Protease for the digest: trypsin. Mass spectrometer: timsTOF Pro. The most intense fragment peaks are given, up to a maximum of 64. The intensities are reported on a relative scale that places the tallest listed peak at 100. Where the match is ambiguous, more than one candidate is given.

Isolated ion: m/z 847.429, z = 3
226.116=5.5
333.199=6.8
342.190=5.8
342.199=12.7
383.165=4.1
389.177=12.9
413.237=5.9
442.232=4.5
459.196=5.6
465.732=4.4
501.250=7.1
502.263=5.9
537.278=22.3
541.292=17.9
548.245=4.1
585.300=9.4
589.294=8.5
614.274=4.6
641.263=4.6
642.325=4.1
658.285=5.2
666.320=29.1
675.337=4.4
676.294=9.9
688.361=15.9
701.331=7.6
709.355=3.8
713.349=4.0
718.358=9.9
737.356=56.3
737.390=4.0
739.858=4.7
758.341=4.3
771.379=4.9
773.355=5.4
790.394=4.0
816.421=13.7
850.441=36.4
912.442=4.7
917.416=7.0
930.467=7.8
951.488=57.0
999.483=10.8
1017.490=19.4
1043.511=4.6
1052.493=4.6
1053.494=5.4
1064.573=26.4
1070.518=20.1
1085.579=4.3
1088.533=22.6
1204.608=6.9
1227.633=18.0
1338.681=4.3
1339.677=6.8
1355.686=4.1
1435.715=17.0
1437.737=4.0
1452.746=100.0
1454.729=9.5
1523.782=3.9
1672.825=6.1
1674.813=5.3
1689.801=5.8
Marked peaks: 226.116 [internal PQ], 342.199 [b3], 389.177 [internal PQY], 413.237 [b4], 502.263 [internal PQYL], 537.278 [y4], 541.292 [b5], 666.320 [y5], 688.361 [b6], 718.358 [y12-17(2+)], 737.356 [y6], 816.421 [b7], 850.441 [y7], 912.442 [b8-18], 930.467 [b8], 951.488 [y8], 999.483 [b9-18], 1017.490 [b9], 1064.573 [y9], 1070.518 [b10-18], 1088.533 [b10], 1227.633 [y10], 1355.686 [y11], 1435.715 [y12-17], 1452.746 [y12], 1523.782 [y13], 1672.825 [b15-18]
Likeliest peptide: VELAQFQNSAPQYLTLAEGFWK, probability 0.99
Modified residues: none
Formula: C119H174N28O34
Cleavages seen: 16 of 21
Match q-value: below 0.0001
Residues whose order the peaks leave open: V1-L3, G19-K22